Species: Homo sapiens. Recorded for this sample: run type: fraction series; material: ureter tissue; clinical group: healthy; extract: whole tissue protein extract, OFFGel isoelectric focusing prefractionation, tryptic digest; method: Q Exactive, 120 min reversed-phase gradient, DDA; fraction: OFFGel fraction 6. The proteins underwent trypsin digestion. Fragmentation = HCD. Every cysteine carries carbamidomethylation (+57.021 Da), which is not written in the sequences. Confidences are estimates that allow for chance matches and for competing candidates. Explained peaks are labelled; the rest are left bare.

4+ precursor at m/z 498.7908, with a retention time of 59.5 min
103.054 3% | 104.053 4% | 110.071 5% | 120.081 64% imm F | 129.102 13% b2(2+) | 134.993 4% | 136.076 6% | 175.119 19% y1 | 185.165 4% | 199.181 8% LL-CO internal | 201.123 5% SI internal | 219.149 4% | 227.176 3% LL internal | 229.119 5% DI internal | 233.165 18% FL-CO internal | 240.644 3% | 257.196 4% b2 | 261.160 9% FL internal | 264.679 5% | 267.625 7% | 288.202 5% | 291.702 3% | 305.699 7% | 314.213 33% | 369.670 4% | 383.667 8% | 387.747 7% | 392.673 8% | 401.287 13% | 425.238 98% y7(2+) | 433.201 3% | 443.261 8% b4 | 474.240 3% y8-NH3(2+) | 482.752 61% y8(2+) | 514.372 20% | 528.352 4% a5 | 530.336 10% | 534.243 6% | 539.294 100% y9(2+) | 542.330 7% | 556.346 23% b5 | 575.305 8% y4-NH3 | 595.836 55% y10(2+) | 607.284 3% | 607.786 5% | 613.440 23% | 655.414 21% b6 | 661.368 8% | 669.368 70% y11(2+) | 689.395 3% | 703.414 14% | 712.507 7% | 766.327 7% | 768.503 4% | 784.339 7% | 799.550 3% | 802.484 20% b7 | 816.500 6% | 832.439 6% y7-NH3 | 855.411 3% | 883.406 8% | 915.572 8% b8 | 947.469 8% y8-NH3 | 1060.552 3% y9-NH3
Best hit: KKADIVFLLDGSINFRR [0.99]
Mods: none
Elemental formula: C91H150N26O24
Calculated mass: 1991.1316 Da
Bond coverage: 9 of 16
Protein: Collagen alpha-3(VI) chain (COL6A3, P12111)
Observed mass: 1991.134 Da
Residues whose order the peaks leave open: A3-D4, G11-R16